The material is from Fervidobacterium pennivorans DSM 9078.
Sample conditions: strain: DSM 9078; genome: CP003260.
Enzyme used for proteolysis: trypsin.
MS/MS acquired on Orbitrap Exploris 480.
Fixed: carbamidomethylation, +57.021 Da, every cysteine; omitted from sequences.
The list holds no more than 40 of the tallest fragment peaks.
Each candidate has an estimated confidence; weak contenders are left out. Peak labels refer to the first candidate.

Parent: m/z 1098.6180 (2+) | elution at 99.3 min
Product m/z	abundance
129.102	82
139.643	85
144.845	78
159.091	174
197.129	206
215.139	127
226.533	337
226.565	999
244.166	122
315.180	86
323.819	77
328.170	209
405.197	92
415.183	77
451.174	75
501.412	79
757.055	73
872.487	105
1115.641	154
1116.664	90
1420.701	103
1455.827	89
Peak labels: y2 = 244.166, y10 = 1115.641, b4 = 415.183, y1-H2O = 129.102
Peptide matches:
1. EGDLVNLGIGLPTLVANYIPK (prob. 60%)
Measured neutral mass: 2195.221 Da